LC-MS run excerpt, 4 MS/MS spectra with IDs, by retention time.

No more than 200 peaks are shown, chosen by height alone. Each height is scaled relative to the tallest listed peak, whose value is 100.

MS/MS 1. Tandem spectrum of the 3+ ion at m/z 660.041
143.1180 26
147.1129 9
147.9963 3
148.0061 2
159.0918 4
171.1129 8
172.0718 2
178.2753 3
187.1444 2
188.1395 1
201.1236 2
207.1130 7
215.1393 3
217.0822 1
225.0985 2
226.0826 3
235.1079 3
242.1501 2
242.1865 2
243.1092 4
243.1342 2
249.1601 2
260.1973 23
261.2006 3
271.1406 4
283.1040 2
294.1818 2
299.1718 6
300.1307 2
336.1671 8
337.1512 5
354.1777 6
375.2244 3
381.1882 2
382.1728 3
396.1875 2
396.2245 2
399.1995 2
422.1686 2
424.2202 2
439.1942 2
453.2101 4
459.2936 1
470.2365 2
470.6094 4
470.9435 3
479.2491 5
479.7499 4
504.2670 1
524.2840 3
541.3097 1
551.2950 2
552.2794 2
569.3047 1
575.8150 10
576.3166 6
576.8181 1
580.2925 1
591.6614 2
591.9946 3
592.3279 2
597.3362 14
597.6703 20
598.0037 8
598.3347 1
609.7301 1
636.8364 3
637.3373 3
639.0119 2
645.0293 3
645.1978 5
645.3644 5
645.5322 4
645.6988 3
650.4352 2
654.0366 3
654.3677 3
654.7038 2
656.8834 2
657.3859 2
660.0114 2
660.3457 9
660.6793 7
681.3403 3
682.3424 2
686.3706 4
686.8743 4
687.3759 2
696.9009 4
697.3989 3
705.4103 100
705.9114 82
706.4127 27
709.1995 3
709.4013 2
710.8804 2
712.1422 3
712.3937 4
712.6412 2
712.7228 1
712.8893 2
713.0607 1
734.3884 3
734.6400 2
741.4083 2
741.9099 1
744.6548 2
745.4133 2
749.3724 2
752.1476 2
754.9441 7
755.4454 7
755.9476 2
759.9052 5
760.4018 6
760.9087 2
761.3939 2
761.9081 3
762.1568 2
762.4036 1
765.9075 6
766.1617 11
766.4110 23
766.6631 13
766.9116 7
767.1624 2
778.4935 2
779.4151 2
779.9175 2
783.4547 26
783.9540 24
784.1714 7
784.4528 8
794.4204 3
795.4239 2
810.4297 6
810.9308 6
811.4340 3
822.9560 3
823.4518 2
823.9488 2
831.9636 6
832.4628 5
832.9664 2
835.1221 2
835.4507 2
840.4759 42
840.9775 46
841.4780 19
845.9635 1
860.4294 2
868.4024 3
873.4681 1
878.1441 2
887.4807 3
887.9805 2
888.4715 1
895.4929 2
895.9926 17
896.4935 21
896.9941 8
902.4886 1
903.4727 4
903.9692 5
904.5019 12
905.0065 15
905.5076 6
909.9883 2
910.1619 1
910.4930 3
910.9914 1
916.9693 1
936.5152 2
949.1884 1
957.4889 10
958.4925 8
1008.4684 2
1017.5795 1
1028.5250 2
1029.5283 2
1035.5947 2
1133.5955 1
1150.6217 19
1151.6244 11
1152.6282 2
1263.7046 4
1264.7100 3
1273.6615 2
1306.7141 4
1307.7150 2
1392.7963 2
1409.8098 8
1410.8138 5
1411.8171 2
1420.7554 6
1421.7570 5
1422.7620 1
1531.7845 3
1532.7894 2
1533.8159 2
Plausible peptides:
* GLQNGVPGLRLIQQEDIK (prob. 90%)
Bonds covered: 11 of 17 | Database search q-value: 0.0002 | Protein match: L-2-hydroxyglutarate dehydrogenase, mitochondrial (L2HGDH, Q9H9P8) | Protein's organism: Homo sapiens
Ion assignments: 147.11 is y1, 260.20 is y2, 375.22 is y3, 504.27 is y4, 873.47 is y7, 656.88 is y11^2+, 1409.81 is y12, 705.41 is y12^2+, 754.94 is y13^2+, 783.45 is y14^2+, 840.48 is y15^2+, 904.50 is y16^2+, 171.11 is b2, 299.17 is b3, 470.24 is b5, 569.30 is b6, 242.19 is y2-18, 1392.80 is y12-17, 696.90 is y12-17^2+, 831.96 is y15-17^2+, 895.49 is y16-18^2+, 895.99 is y16-17^2+, 396.19 is b4-17, 453.21 is b5-17, 551.30 is b6-18, 552.28 is b6-17, 143.12 is a2, 541.31 is a6, 654.04 is precursor-18^3+, 172.07 is int NG, 242.15 is int LQ, 243.11 is int QN, 271.14 is int NGV, 300.13 is int QNG, 399.20 is int QNGV, 650.44 is int PGLRLI, 261.20 is y2 isotope, 654.37 is precursor-18^3+ isotope, 654.70 is precursor-18^3+ 2nd isotope, 657.39 is y11^2+ isotope, 697.40 is y12-17^2+ isotope, 705.91 is y12^2+ isotope, 706.41 is y12^2+ 2nd isotope, 755.45 is y13^2+ isotope, 755.95 is y13^2+ 2nd isotope, 783.95 is y14^2+ isotope, 784.45 is y14^2+ 2nd isotope, 832.46 is y15-17^2+ isotope, 832.97 is y15-17^2+ 2nd isotope, 840.98 is y15^2+ isotope, 841.48 is y15^2+ 2nd isotope, 896.49 is y16-17^2+ isotope, 896.99 is y16-17^2+ 2nd isotope, 905.01 is y16^2+ isotope, 905.51 is y16^2+ 2nd isotope, 1410.81 is y12 isotope, 1411.82 is y12 2nd isotope

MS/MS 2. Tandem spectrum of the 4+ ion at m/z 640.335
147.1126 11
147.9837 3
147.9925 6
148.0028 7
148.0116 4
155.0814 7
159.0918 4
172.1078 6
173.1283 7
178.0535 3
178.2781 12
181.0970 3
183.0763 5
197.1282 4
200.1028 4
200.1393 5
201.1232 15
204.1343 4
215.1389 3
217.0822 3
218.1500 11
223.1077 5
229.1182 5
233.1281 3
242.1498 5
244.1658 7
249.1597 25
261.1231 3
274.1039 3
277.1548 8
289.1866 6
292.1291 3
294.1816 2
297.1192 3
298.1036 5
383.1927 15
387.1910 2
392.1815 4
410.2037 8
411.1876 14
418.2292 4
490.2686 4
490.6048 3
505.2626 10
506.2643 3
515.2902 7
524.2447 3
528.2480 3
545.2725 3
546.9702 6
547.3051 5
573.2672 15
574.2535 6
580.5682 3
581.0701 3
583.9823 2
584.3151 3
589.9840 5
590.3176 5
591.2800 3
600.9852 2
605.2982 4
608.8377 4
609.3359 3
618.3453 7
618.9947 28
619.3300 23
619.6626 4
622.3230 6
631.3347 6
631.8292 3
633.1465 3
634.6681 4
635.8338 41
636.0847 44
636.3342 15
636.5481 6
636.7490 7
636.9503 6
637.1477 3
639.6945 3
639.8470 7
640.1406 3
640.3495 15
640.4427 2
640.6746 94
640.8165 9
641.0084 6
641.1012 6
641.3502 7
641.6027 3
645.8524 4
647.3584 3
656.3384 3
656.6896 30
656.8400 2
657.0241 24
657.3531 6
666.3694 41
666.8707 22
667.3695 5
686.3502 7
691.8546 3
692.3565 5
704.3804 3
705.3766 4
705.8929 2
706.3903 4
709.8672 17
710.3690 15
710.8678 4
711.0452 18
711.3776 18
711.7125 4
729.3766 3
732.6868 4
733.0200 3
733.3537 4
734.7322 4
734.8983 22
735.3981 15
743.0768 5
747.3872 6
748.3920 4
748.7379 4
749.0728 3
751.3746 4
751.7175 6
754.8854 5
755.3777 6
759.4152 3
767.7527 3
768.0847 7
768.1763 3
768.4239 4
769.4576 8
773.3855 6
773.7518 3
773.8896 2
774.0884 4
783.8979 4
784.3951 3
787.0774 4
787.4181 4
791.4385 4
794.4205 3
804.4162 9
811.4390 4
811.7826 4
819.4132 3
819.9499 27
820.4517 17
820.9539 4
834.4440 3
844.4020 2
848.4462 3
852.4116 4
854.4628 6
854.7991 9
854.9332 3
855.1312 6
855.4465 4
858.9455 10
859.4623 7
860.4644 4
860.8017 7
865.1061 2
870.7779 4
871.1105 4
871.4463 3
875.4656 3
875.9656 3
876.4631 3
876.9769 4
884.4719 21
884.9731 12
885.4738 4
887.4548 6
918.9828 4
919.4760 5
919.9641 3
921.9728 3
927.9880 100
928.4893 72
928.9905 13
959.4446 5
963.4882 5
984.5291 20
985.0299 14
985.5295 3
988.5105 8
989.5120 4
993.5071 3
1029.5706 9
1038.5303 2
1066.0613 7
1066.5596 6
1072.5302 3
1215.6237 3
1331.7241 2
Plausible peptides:
* QADLYISEGLHPRIITEGFEAAK (prob. 99%)
Bonds covered: 16 of 22 | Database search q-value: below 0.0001
Ion assignments: 147.11 is y1, 218.15 is y2, 289.19 is y3, 418.23 is y4, 622.32 is y6, 852.41 is y8, 1331.72 is y12, 666.37 is y12^2+, 734.90 is y13^2+, 490.27 is y13^3+, 791.44 is y14^2+, 819.95 is y15^2+, 546.97 is y15^3+, 884.47 is y16^2+, 589.98 is y16^3+, 927.99 is y17^2+, 618.99 is y17^3+, 984.53 is y18^2+, 656.69 is y18^3+, 1066.06 is y19^2+, 711.05 is y19^3+, 748.74 is y20^3+, 787.08 is y21^3+, 200.10 is b2, 591.28 is b5, 200.14 is y2-18, 201.12 is y2-17, 605.30 is y6-17, 608.84 is y11-18^2+, 811.44 is y15-17^2+, 875.47 is y16-18^2+, 918.98 is y17-18^2+, 183.08 is b2-17, 297.12 is b3-18, 298.10 is b3-17, 410.20 is b4-18, 411.19 is b4-17, 573.27 is b5-18, 574.25 is b5-17, 686.35 is b6-18, 773.39 is b7-18, 959.44 is b9-18, 1072.53 is b10-18, 988.51 is b18-18^2+, 172.11 is a2, 635.83 is precursor-18^4+, 636.08 is precursor-17^4+, 197.13 is int IT-18, 215.14 is int IT, 217.08 is int SE, 229.12 is int DL, 249.16 is int LY-28, 274.10 is int SEG, 277.15 is int LY, 392.18 is int DLY, 505.26 is int DLYI, 490.60 is y13^3+ isotope, 506.26 is int DLYI isotope, 547.31 is y15^3+ isotope, 590.32 is y16^3+ isotope, 609.34 is y11-18^2+ isotope, 619.33 is y17^3+ isotope, 619.66 is y17^3+ 2nd isotope, 636.33 is precursor-17^4+ isotope, 657.02 is y18^3+ isotope, 657.35 is y18^3+ 2nd isotope, 666.87 is y12^2+ isotope, 667.37 is y12^2+ 2nd isotope, 711.38 is y19^3+ isotope, 711.71 is y19^3+ 2nd isotope, 735.40 is y13^2+ isotope, 749.07 is y20^3+ isotope, 787.42 is y21^3+ isotope, 820.45 is y15^2+ isotope, 820.95 is y15^2+ 2nd isotope, 875.97 is y16-18^2+ isotope, 876.46 is y16-18^2+ 2nd isotope, 884.97 is y16^2+ isotope, 885.47 is y16^2+ 2nd isotope, 928.49 is y17^2+ isotope, 928.99 is y17^2+ 2nd isotope, 985.03 is y18^2+ isotope, 985.53 is y18^2+ 2nd isotope, 1066.56 is y19^2+ isotope

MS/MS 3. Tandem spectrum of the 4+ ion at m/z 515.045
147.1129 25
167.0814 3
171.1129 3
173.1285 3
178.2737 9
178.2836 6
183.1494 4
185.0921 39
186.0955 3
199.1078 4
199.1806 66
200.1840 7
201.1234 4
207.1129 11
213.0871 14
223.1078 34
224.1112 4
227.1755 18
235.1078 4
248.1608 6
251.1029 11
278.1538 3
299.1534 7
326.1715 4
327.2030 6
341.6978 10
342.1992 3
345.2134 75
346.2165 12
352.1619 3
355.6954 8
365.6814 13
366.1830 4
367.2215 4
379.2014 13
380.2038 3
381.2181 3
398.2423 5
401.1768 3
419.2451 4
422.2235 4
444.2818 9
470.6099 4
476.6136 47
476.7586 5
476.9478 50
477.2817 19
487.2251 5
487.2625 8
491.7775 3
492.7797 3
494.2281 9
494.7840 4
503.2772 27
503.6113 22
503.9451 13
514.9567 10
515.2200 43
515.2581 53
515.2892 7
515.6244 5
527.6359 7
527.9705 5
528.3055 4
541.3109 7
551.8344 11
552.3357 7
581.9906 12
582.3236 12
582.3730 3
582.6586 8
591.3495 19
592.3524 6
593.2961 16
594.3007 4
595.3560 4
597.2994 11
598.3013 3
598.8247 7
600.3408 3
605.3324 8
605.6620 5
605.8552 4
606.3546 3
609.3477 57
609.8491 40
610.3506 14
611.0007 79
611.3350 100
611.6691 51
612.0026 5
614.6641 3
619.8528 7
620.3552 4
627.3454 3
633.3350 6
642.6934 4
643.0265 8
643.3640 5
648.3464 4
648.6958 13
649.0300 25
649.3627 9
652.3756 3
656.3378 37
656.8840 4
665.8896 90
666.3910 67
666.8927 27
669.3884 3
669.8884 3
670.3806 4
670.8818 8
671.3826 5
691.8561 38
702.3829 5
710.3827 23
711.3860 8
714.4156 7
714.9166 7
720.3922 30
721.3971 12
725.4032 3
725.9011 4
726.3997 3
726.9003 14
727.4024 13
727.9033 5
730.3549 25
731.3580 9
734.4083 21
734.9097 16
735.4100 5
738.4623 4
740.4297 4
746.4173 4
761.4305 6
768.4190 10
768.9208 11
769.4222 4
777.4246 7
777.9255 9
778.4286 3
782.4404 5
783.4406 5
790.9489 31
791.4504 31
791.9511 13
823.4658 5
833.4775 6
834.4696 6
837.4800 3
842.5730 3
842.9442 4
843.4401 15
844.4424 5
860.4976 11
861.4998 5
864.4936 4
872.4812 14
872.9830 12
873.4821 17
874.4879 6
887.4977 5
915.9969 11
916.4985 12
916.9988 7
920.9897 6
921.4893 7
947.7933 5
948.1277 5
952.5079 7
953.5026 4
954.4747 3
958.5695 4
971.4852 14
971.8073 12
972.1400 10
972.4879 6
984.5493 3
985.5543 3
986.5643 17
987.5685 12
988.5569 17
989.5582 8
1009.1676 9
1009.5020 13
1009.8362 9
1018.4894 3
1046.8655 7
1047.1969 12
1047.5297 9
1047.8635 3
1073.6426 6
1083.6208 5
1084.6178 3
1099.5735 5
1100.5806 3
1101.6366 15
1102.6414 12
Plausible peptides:
* LLSYIQRLVQIHVDTMK (prob. 99%)
Bonds covered: 13 of 16 | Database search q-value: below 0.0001 | Protein match: Deoxynucleoside triphosphate triphosphohydrolase SAMHD1 (SAMHD1, Q9Y3Z3) | Protein's organism: Homo sapiens
Ion assignments: 147.11 is y1, 278.15 is y2, 379.20 is y3, 494.23 is y4, 593.30 is y5, 730.35 is y6, 365.68 is y6^2+, 843.44 is y7, 422.22 is y7^2+, 670.38 is y11^2+, 734.41 is y12^2+, 790.95 is y13^2+, 527.64 is y13^3+, 872.48 is y14^2+, 581.99 is y14^3+, 916.00 is y15^2+, 611.00 is y15^3+, 648.70 is y16^3+, 227.18 is b2, 954.47 is y8-17, 725.40 is y12-18^2+, 725.90 is y12-17^2+, 782.44 is y13-17^2+, 199.18 is a2, 352.16 is int HVD, 200.18 is a2 isotope, 366.18 is y6^2+ isotope, 380.20 is y3 isotope, 527.97 is y13^3+ isotope, 528.31 is y13^3+ 2nd isotope, 582.32 is y14^3+ isotope, 582.66 is y14^3+ 2nd isotope, 594.30 is y5 isotope, 611.34 is y15^3+ isotope, 611.67 is y15^3+ 2nd isotope, 612.00 is y15^3+ 3rd isotope, 649.03 is y16^3+ isotope, 649.36 is y16^3+ 2nd isotope, 726.40 is y12-17^2+ isotope, 731.36 is y6 isotope, 734.91 is y12^2+ isotope, 735.41 is y12^2+ 2nd isotope, 791.45 is y13^2+ isotope, 791.95 is y13^2+ 2nd isotope, 844.44 is y7 isotope, 872.98 is y14^2+ isotope, 873.48 is y14^2+ 2nd isotope, 916.50 is y15^2+ isotope, 917.00 is y15^2+ 2nd isotope

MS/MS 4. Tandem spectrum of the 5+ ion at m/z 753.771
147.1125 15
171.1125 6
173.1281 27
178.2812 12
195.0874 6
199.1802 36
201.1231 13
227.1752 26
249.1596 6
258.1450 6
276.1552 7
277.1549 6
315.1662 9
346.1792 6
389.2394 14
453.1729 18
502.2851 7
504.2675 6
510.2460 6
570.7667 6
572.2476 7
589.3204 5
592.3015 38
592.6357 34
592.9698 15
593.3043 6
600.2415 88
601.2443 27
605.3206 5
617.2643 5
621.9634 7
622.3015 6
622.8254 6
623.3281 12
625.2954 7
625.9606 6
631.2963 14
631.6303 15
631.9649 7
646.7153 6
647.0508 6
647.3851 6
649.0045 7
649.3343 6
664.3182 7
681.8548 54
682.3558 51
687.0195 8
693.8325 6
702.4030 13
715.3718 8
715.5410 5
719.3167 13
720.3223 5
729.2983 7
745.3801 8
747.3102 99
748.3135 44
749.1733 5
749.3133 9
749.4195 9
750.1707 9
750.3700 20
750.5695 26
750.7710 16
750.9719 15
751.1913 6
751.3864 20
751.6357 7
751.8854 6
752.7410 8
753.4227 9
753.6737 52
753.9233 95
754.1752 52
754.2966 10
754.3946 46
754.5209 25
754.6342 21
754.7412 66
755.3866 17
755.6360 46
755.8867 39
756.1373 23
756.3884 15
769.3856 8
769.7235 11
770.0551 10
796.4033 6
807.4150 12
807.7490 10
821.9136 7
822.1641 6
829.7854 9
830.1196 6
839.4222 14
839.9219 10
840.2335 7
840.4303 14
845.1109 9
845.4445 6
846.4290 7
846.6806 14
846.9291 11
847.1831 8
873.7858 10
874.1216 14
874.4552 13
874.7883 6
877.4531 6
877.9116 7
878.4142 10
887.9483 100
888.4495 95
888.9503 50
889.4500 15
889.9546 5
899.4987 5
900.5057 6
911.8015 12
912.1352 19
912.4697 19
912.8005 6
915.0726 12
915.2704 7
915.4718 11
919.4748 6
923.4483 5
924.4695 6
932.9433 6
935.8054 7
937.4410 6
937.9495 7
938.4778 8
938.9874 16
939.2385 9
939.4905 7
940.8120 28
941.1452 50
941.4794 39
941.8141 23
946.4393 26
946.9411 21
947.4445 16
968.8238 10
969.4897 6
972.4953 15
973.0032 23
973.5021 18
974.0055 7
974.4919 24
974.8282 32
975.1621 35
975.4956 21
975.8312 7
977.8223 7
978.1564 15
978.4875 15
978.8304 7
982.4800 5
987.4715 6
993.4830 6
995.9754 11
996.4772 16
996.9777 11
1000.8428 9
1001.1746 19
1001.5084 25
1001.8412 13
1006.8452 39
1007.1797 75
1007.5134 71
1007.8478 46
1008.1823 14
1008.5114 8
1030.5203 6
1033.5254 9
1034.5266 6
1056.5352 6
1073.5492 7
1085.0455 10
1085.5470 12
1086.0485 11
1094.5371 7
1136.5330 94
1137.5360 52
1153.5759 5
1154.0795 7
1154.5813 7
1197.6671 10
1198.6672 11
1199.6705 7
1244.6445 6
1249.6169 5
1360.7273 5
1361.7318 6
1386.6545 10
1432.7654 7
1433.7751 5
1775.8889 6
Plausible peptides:
* HGEEFFPTSNSLLHGTHVPSTEEIDRMVIDLEK (prob. 99%)
Bonds covered: 22 of 32 | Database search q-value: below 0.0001 | Protein match: Pre-mRNA-splicing factor SYF2 (SYF2, O95926) | Protein's organism: Homo sapiens
Ion assignments: 147.11 is y1, 276.16 is y2, 389.24 is y3, 504.27 is y4, 502.29 is y8^2+, 745.38 is y12^2+, 839.42 is y14^2+, 887.95 is y15^2+, 592.30 is y15^3+, 1056.54 is y18^2+, 1085.05 is y19^2+, 1153.58 is y20^2+, 769.39 is y20^3+, 873.79 is y23^3+, 911.80 is y24^3+, 940.81 is y25^3+, 974.49 is y26^3+, 1006.85 is y27^3+, 195.09 is b2, 453.17 is b4, 600.24 is b5, 747.31 is b6, 617.26 is b11^2+, 877.91 is b16^2+, 946.44 is b17^2+, 631.30 is b17^3+, 995.98 is b18^2+, 664.32 is b18^3+, 258.15 is y2-18, 729.30 is b6-18, 937.44 is b17-18^2+, 572.25 is a5, 719.32 is a6, 750.17 is precursor-18^5+, 750.37 is precursor-17^5+, 173.13 is int SL-28, 199.18 is int LL-28, 201.12 is int SL, 227.18 is int LL, 315.17 is int NSL, 346.18 is int FPT, 592.64 is y15^3+ isotope, 592.97 is y15^3+ 2nd isotope, 593.30 is y15^3+ 3rd isotope, 601.24 is b5 isotope, 631.63 is b17^3+ isotope, 631.96 is b17^3+ 2nd isotope, 720.32 is a6 isotope, 748.31 is b6 isotope, 749.31 is b6 2nd isotope, 750.57 is precursor-17^5+ isotope, 750.77 is precursor-17^5+ 2nd isotope, 750.97 is precursor-17^5+ 3rd isotope, 769.72 is y20^3+ isotope, 770.06 is y20^3+ 2nd isotope, 839.92 is y14^2+ isotope, 840.43 is y14^2+ 2nd isotope, 874.12 is y23^3+ isotope, 874.46 is y23^3+ 2nd isotope, 874.79 is y23^3+ 3rd isotope, 878.41 is b16^2+ isotope, 888.45 is y15^2+ isotope, 888.95 is y15^2+ 2nd isotope, 889.45 is y15^2+ 3rd isotope, 912.14 is y24^3+ isotope, 912.47 is y24^3+ 2nd isotope, 912.80 is y24^3+ 3rd isotope, 937.95 is b17-18^2+ isotope, 941.15 is y25^3+ isotope, 941.48 is y25^3+ 2nd isotope, 941.81 is y25^3+ 3rd isotope, 946.94 is b17^2+ isotope, 947.44 is b17^2+ 2nd isotope, 974.83 is y26^3+ isotope, 975.16 is y26^3+ 2nd isotope, 975.50 is y26^3+ 3rd isotope, 996.48 is b18^2+ isotope, 996.98 is b18^2+ 2nd isotope, 1007.18 is y27^3+ isotope, 1007.51 is y27^3+ 2nd isotope, 1007.85 is y27^3+ 3rd isotope, 1085.55 is y19^2+ isotope, 1086.05 is y19^2+ 2nd isotope, 1154.08 is y20^2+ isotope, 1154.58 is y20^2+ 2nd isotope

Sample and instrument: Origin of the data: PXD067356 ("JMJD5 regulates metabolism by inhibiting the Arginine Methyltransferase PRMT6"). The study covers Homo sapiens and Mus musculus. PAC digest on HILIC beads (KingFisher) with trypsin; nanoLC on 25 cm Aurora C18 column, 70 min gradient; Orbitrap Fusion Lumos, DIA mode (45 windows). Experimental condition: genotype: JMJD5 catalytically dead mutant. Protein digestion was performed with trypsin. MS/MS on Orbitrap Fusion Lumos, fragmentation by HCD.